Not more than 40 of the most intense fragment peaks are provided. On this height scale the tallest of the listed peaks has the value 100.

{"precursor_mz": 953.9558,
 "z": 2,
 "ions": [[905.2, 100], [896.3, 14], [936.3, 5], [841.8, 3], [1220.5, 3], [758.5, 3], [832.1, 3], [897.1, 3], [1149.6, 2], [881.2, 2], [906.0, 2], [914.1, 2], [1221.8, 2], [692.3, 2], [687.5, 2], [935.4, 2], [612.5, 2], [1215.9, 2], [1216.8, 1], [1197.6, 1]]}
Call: RRPS[+79.9663]DENTIAPSEVQK
Assignment confidence: 60%
Runners-up: RRPSDENT[+79.9663]IAPSEVQK 10%; another sequence or form 30%
Same sequence; the site is what is uncertain.
Observed mass: 1905.897 Da
What each peak is (first sequence): y6 687.5; y7 +A 758.5; b5 692.3; b9 1149.6; b10 +A 1220.5; b15++ 881.2; y11-H2O 1197.6; b15-H3PO4++ 832.1; p-H3PO4++ 905.2

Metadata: The sample was prepared from Homo sapiens. Recorded for this sample: strain: MCF-7; material: cells; extract: immunoprecipitate, in-gel trypsin digest. For digestion, trypsin was used. Fragments were measured at unit resolution, so match them within 0.5 m/z.